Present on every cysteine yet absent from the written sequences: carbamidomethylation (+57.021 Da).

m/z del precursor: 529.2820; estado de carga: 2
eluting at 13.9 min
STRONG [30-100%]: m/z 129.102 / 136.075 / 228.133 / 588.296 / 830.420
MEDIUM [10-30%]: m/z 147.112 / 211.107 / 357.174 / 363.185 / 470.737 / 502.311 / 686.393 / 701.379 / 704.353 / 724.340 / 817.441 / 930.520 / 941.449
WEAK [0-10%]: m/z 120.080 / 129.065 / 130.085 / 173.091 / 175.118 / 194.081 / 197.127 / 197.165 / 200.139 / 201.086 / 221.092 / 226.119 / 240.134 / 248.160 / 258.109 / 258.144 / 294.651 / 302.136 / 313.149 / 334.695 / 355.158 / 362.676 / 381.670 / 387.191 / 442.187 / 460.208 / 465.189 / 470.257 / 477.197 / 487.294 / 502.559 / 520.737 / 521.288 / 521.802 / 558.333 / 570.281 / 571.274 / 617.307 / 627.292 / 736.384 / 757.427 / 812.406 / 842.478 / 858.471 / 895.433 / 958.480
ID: VQEIPQSEK - 0.99
Mods: none | Bonds covered: 6 of 8 | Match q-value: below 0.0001 | Source protein: GDP-mannose 4,6 dehydratase 1 (bre-1, Q18801) | Location: 190-198 | Organism: Caenorhabditis elegans | Precursor neutral mass: 1056.549 Da | Order not shown by the fragments: P5-Q6, S7-E8
Identified fragments: 129.102 = y1-H2O | 130.085 = y1-NH3 | 147.112 = y1 | 200.139 = a2 | 211.107 = b2-NH3 | 226.119 = int(PQ) | 228.133 = b2 | 258.109 = int(QE) | 258.144 = y2-H2O | 294.651 = y5²⁺ | 313.149 = int(PQS) | 357.174 = b3 | 363.185 = y3 | 442.187 = int(PQSE) | 470.257 = b4 | 470.737 = y8-H2O²⁺ | 570.281 = y5-H2O | 571.274 = y5-NH3 | 588.296 = y5 | 701.379 = y6 | 812.406 = y7-H2O | 830.420 = y7 | 941.449 = y8-NH3 | 958.480 = y8

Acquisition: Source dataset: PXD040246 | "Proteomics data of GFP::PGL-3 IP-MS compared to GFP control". Sample origin: Caenorhabditis elegans. Protein digestion was performed with trypsin. The instrument in this experiment was Orbitrap Exploris 480; ions were fragmented by HCD.